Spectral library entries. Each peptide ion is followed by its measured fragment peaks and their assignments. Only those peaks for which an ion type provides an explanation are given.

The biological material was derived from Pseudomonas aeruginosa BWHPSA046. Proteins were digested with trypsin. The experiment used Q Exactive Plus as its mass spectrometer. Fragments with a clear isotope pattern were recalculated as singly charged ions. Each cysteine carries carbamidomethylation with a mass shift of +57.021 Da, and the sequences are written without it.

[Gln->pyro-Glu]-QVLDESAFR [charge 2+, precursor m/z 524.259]
84.045 ... 32 a1; 86.097 ... 1000 imm. L/I; 102.056 ... 39 imm. E; 120.081 ... 131 imm. F; 175.119 ... 147 y1; 183.112 ... 118 a2;
201.124 ... 60 int LD-28; 211.108 ... 23 b2; 229.118 ... 150 int LD; 245.077 ... 51 int DE; 322.189 ... 54 y2; 324.192 ... 51 b3;
393.221 ... 151 y3; 410.203 ... 22 y7-18^2+; 439.220 ... 38 b4; 480.256 ... 272 y4; 591.289 ... 64 y5-18; 609.298 ... 285 y5;
706.314 ... 58 y6-18; 724.325 ... 447 y6; 837.415 ... 43 y7
Reliability: 99%

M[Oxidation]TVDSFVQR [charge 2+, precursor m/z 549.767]
84.045 ... 267 imm. Q-17; 101.071 ... 208 imm. Q; 120.081 ... 152 imm. F; 175.119 ... 409 y1; 221.095 ... 160 a2; 249.090 ... 251 b2;
286.153 ... 84 y2-17; 303.179 ... 125 y2; 348.159 ... 95 b3; 402.246 ... 102 y3; 636.348 ... 503 y5; 751.373 ... 1000 y6;
850.438 ... 501 y7; 951.495 ... 130 y8
Reliability: 99%

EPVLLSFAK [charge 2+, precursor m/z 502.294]
70.066 ... 336 imm. P; 72.081 ... 884 imm. V; 84.045 ... 47 imm. E-18; 84.081 ... 61 imm. K-17; 86.097 ... 1000 imm. L/I; 102.055 ... 41 a1;
120.081 ... 230 imm. F; 129.102 ... 129 y1-18; 130.086 ... 53 y1-17; 147.113 ... 194 y1; 200.139 ... 43 y2-18; 209.092 ... 443 b2-18;
218.149 ... 285 y2; 308.160 ... 117 b3-18; 348.191 ... 40 y3-17; 365.218 ... 191 y3; 419.226 ... 61 int LSFA; 421.243 ... 204 b4-18;
452.250 ... 832 y4; 547.323 ... 44 y5-18; 565.334 ... 877 y5; 678.417 ... 756 y6; 777.484 ... 407 y7; 874.541 ... 96 y8
Reliability: 99%

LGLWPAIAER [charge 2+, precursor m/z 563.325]
84.045 ... 74 imm. E-18; 86.097 ... 840 imm. L/I; 102.056 ... 40 imm. E; 141.102 ... 67 int PA-28; 143.118 ... 24 a2; 159.092 ... 394 imm. W;
169.097 ... 52 int PA; 171.113 ... 74 b2; 175.119 ... 91 y1; 272.176 ... 32 int LW-28; 284.197 ... 64 b3; 300.171 ... 30 int LW;
328.688 ... 41 y6^2+; 442.278 ... 35 a4; 470.275 ... 88 b4; 488.283 ... 45 y4; 559.319 ... 85 y5; 639.349 ... 18 y6-17;
656.372 ... 1000 y6; 842.449 ... 117 y7; 1012.554 ... 43 y9
Reliability: 99%